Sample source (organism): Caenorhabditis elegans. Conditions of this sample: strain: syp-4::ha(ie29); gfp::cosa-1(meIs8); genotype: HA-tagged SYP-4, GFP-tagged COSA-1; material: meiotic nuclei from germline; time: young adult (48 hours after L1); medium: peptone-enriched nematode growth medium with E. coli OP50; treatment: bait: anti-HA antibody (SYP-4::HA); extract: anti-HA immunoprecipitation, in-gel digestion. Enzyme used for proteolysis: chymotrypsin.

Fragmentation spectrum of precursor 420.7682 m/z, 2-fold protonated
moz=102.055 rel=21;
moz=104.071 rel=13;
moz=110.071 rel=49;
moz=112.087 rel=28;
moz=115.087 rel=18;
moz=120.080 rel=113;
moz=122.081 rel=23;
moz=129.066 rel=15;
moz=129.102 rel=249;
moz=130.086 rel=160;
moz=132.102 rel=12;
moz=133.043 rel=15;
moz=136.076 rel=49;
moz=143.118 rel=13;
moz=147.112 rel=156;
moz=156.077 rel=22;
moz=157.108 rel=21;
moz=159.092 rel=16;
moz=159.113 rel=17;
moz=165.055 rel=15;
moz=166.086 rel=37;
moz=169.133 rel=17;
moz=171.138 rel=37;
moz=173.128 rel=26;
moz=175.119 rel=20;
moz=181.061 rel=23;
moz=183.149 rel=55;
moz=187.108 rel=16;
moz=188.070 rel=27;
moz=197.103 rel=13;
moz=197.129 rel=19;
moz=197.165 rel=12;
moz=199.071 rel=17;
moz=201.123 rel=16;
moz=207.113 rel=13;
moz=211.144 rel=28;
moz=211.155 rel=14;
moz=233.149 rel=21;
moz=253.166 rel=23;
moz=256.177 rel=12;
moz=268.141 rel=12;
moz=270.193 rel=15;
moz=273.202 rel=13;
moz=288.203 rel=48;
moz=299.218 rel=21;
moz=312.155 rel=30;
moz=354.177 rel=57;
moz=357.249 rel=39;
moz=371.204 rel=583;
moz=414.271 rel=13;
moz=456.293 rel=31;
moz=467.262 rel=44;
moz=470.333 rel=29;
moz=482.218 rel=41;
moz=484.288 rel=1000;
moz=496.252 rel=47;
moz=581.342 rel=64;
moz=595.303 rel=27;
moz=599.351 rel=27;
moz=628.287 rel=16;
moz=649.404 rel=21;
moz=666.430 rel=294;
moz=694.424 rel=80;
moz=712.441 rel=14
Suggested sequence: RVDLPIK
Confidence: high, 99%
Alternatives: none
Mods: none
Monoisotopic mass: 839.5229 Da
Intensity explained: 72%
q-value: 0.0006
Residues whose order the peaks leave open: R1-V2
Annotation:
m/z 112.087: imm(R-NH3)
m/z 129.102: y1-H2O
m/z 130.086: y1-NH3
m/z 147.112: y1
m/z 183.149: LP-CO internal
m/z 211.144: LP internal
m/z 256.177: b2
m/z 354.177: b3-NH3
m/z 357.249: y3
m/z 371.204: b3
m/z 456.293: a4
m/z 467.262: b4-NH3
m/z 470.333: y4
m/z 484.288: b4
m/z 581.342: b5
m/z 666.430: a6
m/z 694.424: b6